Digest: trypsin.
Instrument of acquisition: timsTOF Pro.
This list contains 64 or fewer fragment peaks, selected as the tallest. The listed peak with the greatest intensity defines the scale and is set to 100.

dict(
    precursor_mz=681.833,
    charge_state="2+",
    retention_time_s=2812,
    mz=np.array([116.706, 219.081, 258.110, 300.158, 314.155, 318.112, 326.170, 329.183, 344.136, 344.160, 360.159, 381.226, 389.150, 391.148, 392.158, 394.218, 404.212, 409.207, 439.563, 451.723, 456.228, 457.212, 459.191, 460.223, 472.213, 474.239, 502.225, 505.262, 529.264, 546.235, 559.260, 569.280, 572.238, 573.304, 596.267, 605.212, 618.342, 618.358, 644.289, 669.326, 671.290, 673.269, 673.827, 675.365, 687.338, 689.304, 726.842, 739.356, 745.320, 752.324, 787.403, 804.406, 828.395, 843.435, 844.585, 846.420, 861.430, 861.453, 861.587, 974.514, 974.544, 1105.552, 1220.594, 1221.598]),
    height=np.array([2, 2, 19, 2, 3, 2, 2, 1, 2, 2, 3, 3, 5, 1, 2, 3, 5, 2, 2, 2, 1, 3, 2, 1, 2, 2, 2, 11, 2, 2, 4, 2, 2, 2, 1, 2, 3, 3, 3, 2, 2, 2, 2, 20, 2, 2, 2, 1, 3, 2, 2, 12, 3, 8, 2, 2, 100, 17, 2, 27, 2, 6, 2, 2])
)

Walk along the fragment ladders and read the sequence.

Neutral precursor mass: 1361.651 Da, from m/z 681.833 at charge 2+.

y series | from C-terminus | start H2O + H+ (19.018):
y(n) 404.212: +385.194 = a gap (residues unknown)
y(n) 505.262: +101.050 = T
y(n) 618.342: +113.080 = L/I
y(n) 675.365: +57.023 = G
y(n) 804.406: +129.041 = E
y(n) 861.430: +57.024 = G
y(n) 974.514: +113.084 = L/I
y(n) 1105.552: +131.038 = M
y(n) 1220.594: +115.042 = D
Remainder from the last y ion to MH+: 142.06 = possibly A + A

Take a proton (1.007) as the start and read the b series from the N-terminus:
b(n) 258.110: +257.103 = perhaps A + W, or C(+57.02) + P, or E + Q (order unknown)
b(n) 389.150: +131.040 = M
b(n) 502.225: +113.075 = L/I
b(n) 559.260: +57.035 = G
b(n) 745.320: +186.060 = perhaps W, or A + D, or E + G (order unknown)

So far the sequence reads <gap 142.06>DMLGEGLT<gap 385.194>, with masses in place of the unread parts. Read L as L or I.

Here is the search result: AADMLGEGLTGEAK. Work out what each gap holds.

Gap 142.06 -> AA (142.074)
Gap 385.194 -> GEAK (385.196)
Total: 1361.650 Da calculated, 1361.651 Da from the precursor.

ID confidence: high, 99%
Assigned peaks: y4 = 404.21, y5 = 505.26, y6 = 618.34, y7 = 675.37, y8 = 804.41, y9 = 861.43, y10 = 974.51, y11 = 1105.55, y12 = 1220.59, b3 = 258.11, b4 = 389.15, b5 = 502.23, b6 = 559.26, b8 = 745.32, y3-H2O = 329.18, y9-H2O = 843.44, a5 = 474.24, int(ADM) = 318.11, int(DML) = 360.16, y12 M+1 = 1221.60